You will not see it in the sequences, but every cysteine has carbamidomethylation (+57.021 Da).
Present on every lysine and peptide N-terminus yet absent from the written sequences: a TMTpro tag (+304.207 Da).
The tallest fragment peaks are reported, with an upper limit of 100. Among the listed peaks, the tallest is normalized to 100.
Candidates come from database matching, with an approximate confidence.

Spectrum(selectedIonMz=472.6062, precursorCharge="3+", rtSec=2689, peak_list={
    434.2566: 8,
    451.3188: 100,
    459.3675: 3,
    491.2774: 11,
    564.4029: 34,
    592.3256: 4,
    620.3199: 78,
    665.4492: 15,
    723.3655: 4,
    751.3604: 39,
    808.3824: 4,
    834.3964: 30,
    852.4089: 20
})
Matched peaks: b1 (434.2566), y1 (451.3188), b2 (491.2774), y2 (564.4029), a3 (592.3256), b3 (620.3199), y3 (665.4492), a4 (723.3655), b4 (751.3604), b5-H2O (834.3964), b5 (852.4089)
ID: EGEMTLK - 99%
Mods: only the fixed ones
Calculated mass: 1414.7987 Da
Mass error: -1.4 ppm
Intensity explained: 98%
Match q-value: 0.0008
Source protein: Proteasome subunit alpha type-4 (PSMA4, P25789)

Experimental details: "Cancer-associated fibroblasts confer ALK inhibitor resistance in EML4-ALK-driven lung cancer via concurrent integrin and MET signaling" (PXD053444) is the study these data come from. Sample from Homo sapiens. Sample details: run type: fraction series; extract: whole proteome (no phospho-enrichment); tmt channels: vehicle (DMSO) or ALK inhibitor (AL1), monoculture or coculture with fibroblasts, 4 replicates each; fraction: 11. Digested with trypsin. Analysis was carried out on Q Exactive.